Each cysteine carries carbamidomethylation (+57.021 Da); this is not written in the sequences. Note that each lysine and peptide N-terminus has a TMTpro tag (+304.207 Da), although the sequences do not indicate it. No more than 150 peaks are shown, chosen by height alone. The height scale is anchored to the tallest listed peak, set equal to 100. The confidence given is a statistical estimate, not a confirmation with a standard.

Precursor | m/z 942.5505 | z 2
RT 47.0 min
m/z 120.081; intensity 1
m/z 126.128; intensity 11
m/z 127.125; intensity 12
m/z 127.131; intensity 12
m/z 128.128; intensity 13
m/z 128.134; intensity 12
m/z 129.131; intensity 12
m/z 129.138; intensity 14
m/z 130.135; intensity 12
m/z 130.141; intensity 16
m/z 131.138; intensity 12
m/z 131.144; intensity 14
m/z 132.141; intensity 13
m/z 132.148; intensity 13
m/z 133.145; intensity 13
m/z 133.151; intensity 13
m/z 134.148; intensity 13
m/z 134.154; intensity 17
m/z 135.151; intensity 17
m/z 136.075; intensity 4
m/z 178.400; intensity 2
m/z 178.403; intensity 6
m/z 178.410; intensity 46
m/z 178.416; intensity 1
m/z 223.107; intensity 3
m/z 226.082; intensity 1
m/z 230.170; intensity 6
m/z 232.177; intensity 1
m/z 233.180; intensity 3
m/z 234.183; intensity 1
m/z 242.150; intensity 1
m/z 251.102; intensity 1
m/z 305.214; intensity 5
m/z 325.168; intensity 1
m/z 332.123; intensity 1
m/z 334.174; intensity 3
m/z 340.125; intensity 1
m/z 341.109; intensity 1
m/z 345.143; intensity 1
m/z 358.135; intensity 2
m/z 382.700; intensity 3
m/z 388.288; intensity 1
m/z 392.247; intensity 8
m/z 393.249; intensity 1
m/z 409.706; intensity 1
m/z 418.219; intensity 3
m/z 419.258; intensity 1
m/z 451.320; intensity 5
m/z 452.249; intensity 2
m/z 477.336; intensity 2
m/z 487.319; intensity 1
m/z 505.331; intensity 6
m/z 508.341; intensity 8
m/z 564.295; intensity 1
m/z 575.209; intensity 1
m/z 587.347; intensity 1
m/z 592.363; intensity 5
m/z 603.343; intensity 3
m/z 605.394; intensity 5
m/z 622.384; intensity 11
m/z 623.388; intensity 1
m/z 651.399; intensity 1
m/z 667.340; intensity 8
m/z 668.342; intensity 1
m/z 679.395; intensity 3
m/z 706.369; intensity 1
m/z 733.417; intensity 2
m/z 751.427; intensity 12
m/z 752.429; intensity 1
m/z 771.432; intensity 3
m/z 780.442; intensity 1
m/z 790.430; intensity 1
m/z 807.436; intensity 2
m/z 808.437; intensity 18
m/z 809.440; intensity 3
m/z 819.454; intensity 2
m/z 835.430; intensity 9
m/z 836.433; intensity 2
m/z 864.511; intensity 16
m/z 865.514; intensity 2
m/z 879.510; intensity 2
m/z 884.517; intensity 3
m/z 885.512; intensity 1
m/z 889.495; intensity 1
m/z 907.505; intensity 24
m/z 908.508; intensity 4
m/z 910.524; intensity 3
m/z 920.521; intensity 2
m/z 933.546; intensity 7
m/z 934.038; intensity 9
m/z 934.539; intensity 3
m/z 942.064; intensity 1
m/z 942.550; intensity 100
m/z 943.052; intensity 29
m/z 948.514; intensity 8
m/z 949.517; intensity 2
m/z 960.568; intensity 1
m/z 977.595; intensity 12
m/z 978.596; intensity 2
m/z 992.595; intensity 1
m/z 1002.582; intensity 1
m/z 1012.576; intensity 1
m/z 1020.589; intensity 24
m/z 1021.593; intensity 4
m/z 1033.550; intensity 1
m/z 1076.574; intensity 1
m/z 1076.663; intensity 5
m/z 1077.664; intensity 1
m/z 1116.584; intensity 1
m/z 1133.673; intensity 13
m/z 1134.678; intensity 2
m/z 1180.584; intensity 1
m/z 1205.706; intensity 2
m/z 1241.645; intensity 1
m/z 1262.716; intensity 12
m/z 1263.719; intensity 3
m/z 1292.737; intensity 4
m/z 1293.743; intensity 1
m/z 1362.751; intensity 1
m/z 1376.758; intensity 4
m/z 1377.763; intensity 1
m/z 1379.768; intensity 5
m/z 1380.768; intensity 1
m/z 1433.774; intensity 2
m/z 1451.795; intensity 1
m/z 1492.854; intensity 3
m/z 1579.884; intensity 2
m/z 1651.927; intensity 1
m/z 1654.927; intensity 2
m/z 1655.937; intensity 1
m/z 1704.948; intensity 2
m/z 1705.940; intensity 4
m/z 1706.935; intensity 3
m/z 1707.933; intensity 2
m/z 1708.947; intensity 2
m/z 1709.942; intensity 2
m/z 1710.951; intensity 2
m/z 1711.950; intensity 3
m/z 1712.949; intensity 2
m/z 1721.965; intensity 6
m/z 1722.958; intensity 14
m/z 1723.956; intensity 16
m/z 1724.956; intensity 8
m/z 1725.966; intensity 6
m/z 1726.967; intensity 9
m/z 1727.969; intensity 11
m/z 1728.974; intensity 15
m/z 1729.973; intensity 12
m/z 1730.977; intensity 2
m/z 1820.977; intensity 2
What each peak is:
precursor²⁺	942.550
precursor²⁺ 13C	943.052
b7	1020.589
b6	907.505
b5	808.437
tag reporter	134.154
tag reporter	135.151
y5	864.511
tag reporter	130.141
tag reporter	129.138
tag reporter	131.144
tag reporter	134.148
tag reporter	133.151
tag reporter	133.145
tag reporter	128.128
b8	1133.673
tag reporter	132.141
tag reporter	132.148
tag reporter	127.131
tag reporter	131.138
y4	751.427
tag reporter	128.134
b9	1262.716
tag reporter	129.131
tag reporter	130.135
y6	977.595
tag reporter	127.125
y3	622.384
tag reporter	126.128
precursor-NH3²⁺	934.038
y2	508.341
b1	392.247
precursor-H2O²⁺	933.546
b2	505.331
b3	592.363
y1	451.320
y10	1379.768
whole tag	305.214
y7	1076.663
y9	1292.737
b10	1376.758
b7 13C	1021.593
b6 13C	908.508
y11	1492.854
b9 13C	1263.719
precursor-NH3²⁺ 13C	934.539
b4	679.395
b5 13C	809.440
a6	879.510
y8	1205.706
y5 13C	865.514
b8 13C	1134.678
a2	477.336
y4-H2O	733.417
b11	1433.774
y6 13C	978.596
a5	780.442
y3 13C	623.388
b5-H2O	790.430
a7	992.595
a4	651.399
y7 13C	1077.664
b2-H2O	487.319
y4 13C	752.429
y10-NH3	1362.751
b6-H2O	889.495
b10 13C	1377.763
y6-NH3	960.568
y9 13C	1293.743
b7-H2O	1002.582
y10 13C	1380.768
b1 13C	393.249
Sequence: SLSSEVILENGK [99%]
Mods: only the fixed ones; Formula: C70[13C]14H144N16[15N]4O27; Intensity explained: 68%; Backbone bonds with an ion: 11 of 11; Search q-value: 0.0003; From protein: Integrin beta-1 (ITGB1, P05556); Protein's organism: Homo sapiens; Residues whose order the peaks leave open: none

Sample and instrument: The sample is from Homo sapiens. Sample details: strain: HCT116; material: cell lysate; extract: soluble fraction after 48-58 °C heat gradient; multiplexed treatments: water control, O-acetyl-ADP-ribose, ADP-ribose, nicotinamide, NAD, AMP (1 mM each). Cleavage enzyme: trypsin. Recorded with HCD fragmentation (instrument: Orbitrap Fusion Lumos).